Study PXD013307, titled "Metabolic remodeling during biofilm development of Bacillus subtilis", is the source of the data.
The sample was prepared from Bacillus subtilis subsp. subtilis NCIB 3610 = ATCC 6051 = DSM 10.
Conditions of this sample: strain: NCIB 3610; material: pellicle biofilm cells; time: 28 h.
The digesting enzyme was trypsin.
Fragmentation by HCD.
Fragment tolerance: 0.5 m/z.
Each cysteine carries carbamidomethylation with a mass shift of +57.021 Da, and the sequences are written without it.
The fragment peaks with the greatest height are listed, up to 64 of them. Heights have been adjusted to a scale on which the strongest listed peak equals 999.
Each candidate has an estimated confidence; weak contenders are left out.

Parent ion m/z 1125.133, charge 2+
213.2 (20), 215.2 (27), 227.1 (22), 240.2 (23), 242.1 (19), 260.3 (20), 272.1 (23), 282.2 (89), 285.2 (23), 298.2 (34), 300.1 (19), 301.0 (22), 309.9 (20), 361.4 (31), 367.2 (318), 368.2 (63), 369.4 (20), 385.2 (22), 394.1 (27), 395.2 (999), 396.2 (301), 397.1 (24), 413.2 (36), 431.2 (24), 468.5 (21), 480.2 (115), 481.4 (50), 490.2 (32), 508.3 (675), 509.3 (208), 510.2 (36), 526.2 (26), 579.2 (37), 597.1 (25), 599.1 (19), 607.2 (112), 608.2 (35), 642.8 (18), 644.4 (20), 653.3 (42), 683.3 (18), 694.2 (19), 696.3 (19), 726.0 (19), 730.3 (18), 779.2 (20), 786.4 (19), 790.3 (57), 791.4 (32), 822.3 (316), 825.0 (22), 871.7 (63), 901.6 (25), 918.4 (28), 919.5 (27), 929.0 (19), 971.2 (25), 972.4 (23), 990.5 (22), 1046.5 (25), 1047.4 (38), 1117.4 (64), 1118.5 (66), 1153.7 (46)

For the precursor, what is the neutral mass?
Neutral mass: 2248.251 Da; formula: (m/z − 1.00728) × 2.

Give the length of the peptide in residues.
Residue count: 20.

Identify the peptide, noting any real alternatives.
1) [Gln->pyro-Glu]-QVALLVPTTILAQQHYETIK, secure, 99%

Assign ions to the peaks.
653.3 (y5), 790.3 (y6), 918.4 (y7), 1046.5 (y8), 1117.4 (y9), 822.3 (y14^2), 282.2 (b3), 395.2 (b4), 508.3 (b5), 242.1 (y2-H2O), 367.2 (a4), 480.2 (a5), 396.2 (b4 isotope), 509.3 (b5 isotope), 791.4 (y6 isotope)

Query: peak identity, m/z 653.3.
mz=653.3; ion=y5; description=the last 5 residues (YETIK), charge 1+